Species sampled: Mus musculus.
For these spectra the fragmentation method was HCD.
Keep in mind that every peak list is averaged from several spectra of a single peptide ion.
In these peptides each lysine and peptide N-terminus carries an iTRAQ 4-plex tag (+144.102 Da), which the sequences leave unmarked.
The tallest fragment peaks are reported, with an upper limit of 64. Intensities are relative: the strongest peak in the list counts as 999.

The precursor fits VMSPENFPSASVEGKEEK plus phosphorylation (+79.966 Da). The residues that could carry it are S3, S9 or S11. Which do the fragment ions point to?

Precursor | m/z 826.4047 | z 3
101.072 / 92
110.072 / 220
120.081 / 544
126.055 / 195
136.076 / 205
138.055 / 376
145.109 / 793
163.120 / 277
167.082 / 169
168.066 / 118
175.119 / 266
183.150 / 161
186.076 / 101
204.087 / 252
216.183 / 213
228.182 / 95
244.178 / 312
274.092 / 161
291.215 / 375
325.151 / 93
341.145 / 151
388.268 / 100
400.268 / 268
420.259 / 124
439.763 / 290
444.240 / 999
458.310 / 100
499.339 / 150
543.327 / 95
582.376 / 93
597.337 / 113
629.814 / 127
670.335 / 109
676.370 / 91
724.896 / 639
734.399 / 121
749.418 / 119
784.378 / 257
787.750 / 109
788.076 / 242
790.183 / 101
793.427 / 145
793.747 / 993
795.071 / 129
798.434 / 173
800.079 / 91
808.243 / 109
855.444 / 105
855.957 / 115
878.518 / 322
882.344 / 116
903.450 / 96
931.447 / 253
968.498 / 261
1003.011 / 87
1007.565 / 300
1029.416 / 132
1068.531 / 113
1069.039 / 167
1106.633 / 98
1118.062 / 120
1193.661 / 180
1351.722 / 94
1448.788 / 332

The answer is S3, corresponding to VMS[+79.9663]PENFPSASVEGKEEK. y11²⁺ at 724.896, y15²⁺ at 968.498 and y11 at 1448.788 will fit S3 but will not fit S9. The fragment evidence, y11²⁺ at 724.896, y15²⁺ at 968.498 and y11 at 1448.788, agrees with S3 but not with S11.

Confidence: 99%
Annotated peaks:
291.215,y1
420.259,y2
878.518,y5
439.763,y5²⁺
1007.565,y6
1106.633,y7
1193.661,y8
597.337,y8²⁺
1351.722,y10
676.370,y10²⁺
1448.788,y11
724.896,y11²⁺
798.434,y12²⁺
855.444,y13²⁺
968.498,y15²⁺
244.178,b1
882.344,b6
1029.416,b7
1003.011,y16-H3PO4²⁺
1068.531,y17-H3PO4²⁺
444.240,b3-H3PO4
670.335,b5-H3PO4
784.378,b6-H3PO4
931.447,b7-H3PO4
216.183,a1
793.747,precursor-H3PO4³⁺
341.145,internal PEN
120.081,immonium F
145.109,tag ion
855.957,y13²⁺ 13C
1069.039,y17-H3PO4²⁺ 13C